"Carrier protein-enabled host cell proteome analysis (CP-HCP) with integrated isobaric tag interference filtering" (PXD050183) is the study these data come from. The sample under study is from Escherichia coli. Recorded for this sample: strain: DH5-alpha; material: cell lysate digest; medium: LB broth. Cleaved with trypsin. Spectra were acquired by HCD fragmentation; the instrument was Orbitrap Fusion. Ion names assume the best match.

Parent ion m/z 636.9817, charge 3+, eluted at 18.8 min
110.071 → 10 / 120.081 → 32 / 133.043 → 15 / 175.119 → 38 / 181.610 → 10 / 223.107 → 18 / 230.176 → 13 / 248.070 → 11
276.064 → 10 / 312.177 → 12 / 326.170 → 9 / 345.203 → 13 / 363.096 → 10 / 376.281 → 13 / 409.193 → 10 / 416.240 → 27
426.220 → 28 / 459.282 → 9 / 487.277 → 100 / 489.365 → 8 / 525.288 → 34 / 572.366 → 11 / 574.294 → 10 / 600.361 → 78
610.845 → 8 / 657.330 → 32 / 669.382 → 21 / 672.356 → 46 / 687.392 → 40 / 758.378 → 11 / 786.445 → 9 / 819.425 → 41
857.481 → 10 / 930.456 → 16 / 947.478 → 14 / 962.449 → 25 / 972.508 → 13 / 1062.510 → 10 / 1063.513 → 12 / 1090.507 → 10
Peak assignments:
  110.07 imm(H)
  120.08 imm(F)
  133.04 imm(C(cam))
  175.12 y1
  248.07 int. SC(+57.02)
  276.06 int. C(+57.02)D
  312.18 y2
  345.20 b1
  363.10 int. SC(+57.02)D
  409.19 y3-NH3
  416.24 b2
  426.22 y3
  459.28 a3
  487.28 b3
  525.29 y4
  600.36 b4
  669.38 b5-H2O
  672.36 y5
  687.39 b5
  819.43 y6
  930.46 y7-NH3
  947.48 y7
  962.45 b7
  1062.51 y8
  1063.51 y8 isotope
  1090.51 b8
Proposed peptide: (+229.16)-DAALSC(+57.02)DQFFVNHR [0.99]
PTMs: a TMT 6/10/11-plex tag on the N-terminus and carbamidomethylation on C6
Chemical formula: C80[13C]4H126N23[15N]O25S
Mass error: +4.3 ppm
Source protein: Small ribosomal subunit protein uS2 (rpsB, P0A7V2)
Location: 82-95
Organism: Escherichia coli
Order taken from the database: none